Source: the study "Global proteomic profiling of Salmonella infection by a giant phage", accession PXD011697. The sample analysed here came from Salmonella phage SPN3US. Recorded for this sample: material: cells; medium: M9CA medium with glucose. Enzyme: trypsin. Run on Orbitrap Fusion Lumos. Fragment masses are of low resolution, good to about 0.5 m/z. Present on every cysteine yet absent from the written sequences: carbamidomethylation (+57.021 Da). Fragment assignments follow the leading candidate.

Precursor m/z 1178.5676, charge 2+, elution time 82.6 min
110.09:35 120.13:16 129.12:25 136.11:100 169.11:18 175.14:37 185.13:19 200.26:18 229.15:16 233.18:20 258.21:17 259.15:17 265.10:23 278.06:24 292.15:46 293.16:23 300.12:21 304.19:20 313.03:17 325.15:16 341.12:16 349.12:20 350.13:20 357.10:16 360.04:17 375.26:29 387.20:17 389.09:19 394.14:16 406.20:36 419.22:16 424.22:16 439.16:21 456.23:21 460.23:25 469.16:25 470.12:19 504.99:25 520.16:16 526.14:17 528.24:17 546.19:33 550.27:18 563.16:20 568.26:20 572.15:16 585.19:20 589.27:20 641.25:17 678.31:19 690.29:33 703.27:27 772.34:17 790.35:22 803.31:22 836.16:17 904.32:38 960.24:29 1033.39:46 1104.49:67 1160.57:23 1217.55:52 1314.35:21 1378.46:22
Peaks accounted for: [(175.14, "y1 +R"), (589.27, "y5"), (690.29, "y6 +T"), (803.31, "y7 +L"), (904.32, "y8 +T"), (1033.39, "y9 +E"), (1104.49, "y10 +A"), (1217.55, "y11 +I"), (572.15, "y5-NH3"), (265.10, "a2"), (469.16, "a4"), (526.14, "a5"), (120.13, "Imm-F")]
Candidates, best first: {"YEGFGPNGSMVIAETLTSNVNR": 0.90}
Mods: none | Elemental formula: C101H158N28O35S | Matched intensity: 26%